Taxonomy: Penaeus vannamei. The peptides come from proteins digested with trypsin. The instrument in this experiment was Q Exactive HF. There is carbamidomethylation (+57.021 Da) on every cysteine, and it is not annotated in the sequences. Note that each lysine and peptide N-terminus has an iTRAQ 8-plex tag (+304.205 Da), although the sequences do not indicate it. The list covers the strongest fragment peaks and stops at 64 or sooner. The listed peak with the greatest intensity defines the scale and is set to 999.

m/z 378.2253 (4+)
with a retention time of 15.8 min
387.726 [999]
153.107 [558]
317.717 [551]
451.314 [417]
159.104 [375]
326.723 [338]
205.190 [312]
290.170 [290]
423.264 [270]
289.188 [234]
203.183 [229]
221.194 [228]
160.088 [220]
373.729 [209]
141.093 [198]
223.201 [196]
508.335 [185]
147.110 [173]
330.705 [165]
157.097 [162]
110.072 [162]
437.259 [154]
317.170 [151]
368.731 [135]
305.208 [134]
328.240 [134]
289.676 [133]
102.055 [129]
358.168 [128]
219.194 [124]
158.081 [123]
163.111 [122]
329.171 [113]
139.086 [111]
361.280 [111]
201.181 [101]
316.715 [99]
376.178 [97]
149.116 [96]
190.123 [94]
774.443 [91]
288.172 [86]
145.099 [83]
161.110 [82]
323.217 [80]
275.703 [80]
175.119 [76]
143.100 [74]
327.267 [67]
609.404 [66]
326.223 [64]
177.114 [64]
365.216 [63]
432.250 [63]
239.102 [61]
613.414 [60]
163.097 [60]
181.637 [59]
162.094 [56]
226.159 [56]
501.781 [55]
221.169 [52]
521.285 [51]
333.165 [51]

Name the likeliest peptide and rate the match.
RAQNVEGK
Assignment confidence: 90%

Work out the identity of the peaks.
102.055 is immonium E, 226.159 is y1 2+, 305.208 is whole tag, 330.705 is b3 2+, 387.726 is b4 2+, 437.259 is b5 2+, 451.314 is y1, 501.781 is b6 2+, 508.335 is y2, 521.285 is b7-H2O 2+, 774.443 is b4

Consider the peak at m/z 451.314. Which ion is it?
m/z 451.314 = y1; the last residue (K), charge 1+.

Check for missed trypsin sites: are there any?
1 (after R1).

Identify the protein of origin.
Spz3 (C7M84_024586, A0A3R7MP46), residues 163 to 170 (other genes whose proteins hold it: 1).

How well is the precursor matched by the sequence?
The theoretical m/z is 378.2294, which gives an error of -10.8 ppm.